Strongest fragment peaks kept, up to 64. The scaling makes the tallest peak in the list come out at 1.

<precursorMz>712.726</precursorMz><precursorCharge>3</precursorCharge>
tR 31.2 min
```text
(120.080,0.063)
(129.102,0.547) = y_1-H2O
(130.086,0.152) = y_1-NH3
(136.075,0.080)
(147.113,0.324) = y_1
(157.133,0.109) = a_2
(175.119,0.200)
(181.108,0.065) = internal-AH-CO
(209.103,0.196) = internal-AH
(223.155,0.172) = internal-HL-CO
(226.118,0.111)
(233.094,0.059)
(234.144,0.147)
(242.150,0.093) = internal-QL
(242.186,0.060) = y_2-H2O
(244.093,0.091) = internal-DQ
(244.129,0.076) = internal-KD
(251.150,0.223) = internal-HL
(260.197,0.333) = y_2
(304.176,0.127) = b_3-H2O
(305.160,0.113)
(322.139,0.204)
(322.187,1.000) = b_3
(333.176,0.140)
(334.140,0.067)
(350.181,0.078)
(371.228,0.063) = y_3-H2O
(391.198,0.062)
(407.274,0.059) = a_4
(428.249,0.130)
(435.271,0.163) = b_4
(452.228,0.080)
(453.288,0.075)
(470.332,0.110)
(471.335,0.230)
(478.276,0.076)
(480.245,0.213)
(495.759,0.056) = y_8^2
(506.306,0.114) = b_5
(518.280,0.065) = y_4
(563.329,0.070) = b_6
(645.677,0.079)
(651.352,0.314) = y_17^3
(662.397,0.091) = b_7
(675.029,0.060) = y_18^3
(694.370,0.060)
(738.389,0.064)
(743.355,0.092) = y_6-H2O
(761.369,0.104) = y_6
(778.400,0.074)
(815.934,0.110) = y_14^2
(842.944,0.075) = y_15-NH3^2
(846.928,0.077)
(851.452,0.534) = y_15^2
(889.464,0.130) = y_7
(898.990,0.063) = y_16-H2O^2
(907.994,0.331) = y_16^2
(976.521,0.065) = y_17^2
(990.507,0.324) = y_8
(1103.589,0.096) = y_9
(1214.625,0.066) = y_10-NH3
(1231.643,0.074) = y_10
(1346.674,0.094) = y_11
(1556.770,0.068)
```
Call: IAHLAGVKDQLTKENEELK
Confidence in the match: 0.99
Mods: none | Theoretical neutral mass: 2135.1586 Da | Matched intensity: 72% | Cleavages seen: 16 of 18 | Organism: Homo sapiens | Residues the ladder does not order: E14-N15

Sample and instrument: The sample was obtained from Homo sapiens. Conditions of this sample: clinical group: histologically normal; time: fetal; material: testis; extract: basic reversed-phase peptide fractionation; method: basic reversed-phase fractionation, LTQ Orbitrap Elite; fraction: 09. The digest was prepared with trypsin. Fragmentation used: HCD.